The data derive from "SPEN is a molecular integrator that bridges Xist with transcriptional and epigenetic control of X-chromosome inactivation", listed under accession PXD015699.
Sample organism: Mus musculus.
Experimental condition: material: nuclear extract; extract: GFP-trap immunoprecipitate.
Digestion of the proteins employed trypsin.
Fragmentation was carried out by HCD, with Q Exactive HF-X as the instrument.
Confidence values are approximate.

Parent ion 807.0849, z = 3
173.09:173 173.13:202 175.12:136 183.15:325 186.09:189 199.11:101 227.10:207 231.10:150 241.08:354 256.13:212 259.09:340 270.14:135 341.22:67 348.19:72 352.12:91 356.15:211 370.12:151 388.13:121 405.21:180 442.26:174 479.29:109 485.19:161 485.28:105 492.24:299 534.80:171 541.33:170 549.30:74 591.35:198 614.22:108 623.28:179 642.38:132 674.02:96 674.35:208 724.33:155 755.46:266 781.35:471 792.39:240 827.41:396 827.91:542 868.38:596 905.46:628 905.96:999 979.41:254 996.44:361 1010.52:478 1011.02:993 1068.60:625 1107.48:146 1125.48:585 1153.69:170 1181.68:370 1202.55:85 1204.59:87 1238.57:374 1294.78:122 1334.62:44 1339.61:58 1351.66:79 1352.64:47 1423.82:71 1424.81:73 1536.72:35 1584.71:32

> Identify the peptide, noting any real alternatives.
WRVVTLQGQIIEQSGTMSGGGSK (confidence 99%)

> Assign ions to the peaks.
{"186.09": "internal-QG", "348.19": "y(4)", "405.21": "y(5)", "442.26": "b(3)", "492.24": "y(6)", "534.80": "b(9) 2+", "541.33": "b(4)", "591.35": "b(10) 2+", "623.28": "y(7)", "642.38": "b(5)", "724.33": "y(8)", "755.46": "b(6)", "781.35": "y(9)", "868.38": "y(10)", "979.41": "y(11)-NH3", "996.44": "y(11)", "1068.60": "b(9)", "1107.48": "y(12)-H2O", "1125.48": "y(12)", "1153.69": "a(10)", "1181.68": "b(10)", "1238.57": "y(13)", "1294.78": "b(11)", "1334.62": "y(14)-NH3", "1351.66": "y(14)", "1423.82": "b(12)", "1536.72": "y(16)"}

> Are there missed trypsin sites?
Missed after R2; count 1.

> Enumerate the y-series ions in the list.
y4, y5, y6, y7, y8, y9, y10, y11, y12, y13, y14 and y16.